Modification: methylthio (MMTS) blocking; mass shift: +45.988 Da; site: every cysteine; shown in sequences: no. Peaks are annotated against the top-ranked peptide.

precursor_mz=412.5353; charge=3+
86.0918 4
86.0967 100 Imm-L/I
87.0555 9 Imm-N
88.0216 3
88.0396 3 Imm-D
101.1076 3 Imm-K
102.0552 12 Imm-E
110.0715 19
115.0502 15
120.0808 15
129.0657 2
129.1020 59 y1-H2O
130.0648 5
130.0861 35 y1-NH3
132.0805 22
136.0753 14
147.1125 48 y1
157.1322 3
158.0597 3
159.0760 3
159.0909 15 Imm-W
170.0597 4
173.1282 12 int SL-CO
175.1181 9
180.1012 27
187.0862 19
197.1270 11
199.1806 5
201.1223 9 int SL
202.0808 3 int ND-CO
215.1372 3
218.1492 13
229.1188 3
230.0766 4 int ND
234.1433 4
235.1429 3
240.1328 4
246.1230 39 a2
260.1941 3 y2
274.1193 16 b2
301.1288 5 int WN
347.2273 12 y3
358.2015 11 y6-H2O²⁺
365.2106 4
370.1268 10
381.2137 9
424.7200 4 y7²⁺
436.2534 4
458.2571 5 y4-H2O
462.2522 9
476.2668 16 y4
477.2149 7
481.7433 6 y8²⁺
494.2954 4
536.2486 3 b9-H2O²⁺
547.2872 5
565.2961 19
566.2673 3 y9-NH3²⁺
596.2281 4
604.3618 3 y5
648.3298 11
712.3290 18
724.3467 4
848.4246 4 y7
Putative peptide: SWNDEKESLK [very strong]
Chemical formula: C53H82N14O20; Monoisotopic mass: 1234.5830 Da; Error: +0.9 ppm; Bonds covered: 7 of 9; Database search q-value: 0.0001; Protein's organism: Saccharomyces cerevisiae

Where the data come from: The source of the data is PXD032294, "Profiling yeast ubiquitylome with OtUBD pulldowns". Species: Saccharomyces cerevisiae. Recorded for this sample: material: whole cell lysate, affinity pulldown eluate; medium: YPD; time: mid-exponential phase. The proteins had been digested by trypsin. Data were collected on Q Exactive.